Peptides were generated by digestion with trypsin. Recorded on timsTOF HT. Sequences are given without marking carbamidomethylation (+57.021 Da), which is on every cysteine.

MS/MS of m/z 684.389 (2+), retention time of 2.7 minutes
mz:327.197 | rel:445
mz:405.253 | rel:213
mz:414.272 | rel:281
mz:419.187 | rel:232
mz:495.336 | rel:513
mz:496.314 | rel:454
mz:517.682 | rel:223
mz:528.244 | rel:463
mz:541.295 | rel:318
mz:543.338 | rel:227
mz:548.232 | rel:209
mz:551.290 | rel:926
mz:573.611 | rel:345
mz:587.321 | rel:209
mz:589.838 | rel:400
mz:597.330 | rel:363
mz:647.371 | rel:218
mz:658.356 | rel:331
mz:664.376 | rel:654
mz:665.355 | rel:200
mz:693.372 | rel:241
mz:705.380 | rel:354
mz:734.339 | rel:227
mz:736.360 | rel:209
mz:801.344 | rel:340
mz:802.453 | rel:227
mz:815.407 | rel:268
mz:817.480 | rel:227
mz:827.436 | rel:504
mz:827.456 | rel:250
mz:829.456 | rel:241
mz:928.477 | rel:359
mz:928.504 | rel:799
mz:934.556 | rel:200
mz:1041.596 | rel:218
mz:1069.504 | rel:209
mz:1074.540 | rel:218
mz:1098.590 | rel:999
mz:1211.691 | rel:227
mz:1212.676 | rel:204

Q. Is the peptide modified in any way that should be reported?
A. No reportable modification.

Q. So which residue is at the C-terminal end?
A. Arginine, R.

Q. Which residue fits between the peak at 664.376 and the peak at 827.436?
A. For a gap of 163.060, the match is tyrosine (Y), with residue mass 163.063.

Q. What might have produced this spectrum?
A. GVIGLTYIYGVGR, probability 0.99

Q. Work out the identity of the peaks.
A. 1098.590 y10 | 551.290 y5 | 664.376 y6 | 827.436 y7 | 327.197 b4 | 597.330 y11-H2O++ | 928.477 y8 | 817.480 b8

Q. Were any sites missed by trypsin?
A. None.

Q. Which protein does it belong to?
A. Small ribosomal subunit protein uS13 (rpsM, A0A3M7LHV1), residues 15 to 27.

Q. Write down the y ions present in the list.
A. y5, y6, y7, y8 and y10.

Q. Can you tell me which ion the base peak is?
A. The ion y10 gives the peak at m/z 1098.590; it corresponds to the last 10 residues (GLTYIYGVGR), charge 1+.